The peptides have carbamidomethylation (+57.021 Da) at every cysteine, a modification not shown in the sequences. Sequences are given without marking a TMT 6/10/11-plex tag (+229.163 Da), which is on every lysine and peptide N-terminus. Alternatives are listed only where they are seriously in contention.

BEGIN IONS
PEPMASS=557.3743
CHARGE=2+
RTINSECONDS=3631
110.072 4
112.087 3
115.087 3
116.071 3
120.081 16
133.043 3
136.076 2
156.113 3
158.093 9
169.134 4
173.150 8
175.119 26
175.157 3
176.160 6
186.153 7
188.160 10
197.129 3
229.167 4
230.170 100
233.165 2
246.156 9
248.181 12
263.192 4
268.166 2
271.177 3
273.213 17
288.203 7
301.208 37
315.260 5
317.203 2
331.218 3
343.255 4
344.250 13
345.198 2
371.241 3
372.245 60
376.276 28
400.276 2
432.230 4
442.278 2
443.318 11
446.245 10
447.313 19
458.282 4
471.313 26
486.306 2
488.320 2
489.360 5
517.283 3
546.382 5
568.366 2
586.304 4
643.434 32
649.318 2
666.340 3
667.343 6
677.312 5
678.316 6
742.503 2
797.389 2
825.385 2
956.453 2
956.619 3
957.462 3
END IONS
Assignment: AAVPVAK [confident, 98%]
PTMs: only the fixed ones
Elemental formula: C46[13C]8H94N10[15N]2O12
Calculated mass: 1112.7323 Da
Precursor error: +1.5 ppm
Cleavages seen: 6 of 6
Order not shown by the fragments: none
Fragment ions: 376.276 -> y1, 447.313 -> y2, 546.382 -> y3, 643.434 -> y4, 742.503 -> y5, 301.208 -> b1, 372.245 -> b2, 471.313 -> b3, 568.366 -> b4, 273.213 -> a1, 344.250 -> a2, 443.318 -> a3, 169.134 -> int(VP-CO), 197.129 -> int(VP), 268.166 -> int(AVP), 230.170 -> cleaved tag

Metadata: In terms of species, the sample is from Emiliania huxleyi. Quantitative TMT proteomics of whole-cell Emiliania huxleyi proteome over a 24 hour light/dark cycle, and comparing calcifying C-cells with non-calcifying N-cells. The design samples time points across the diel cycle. The protein sample was treated with trypsin for digestion. These are HCD spectra acquired on Q Exactive HF.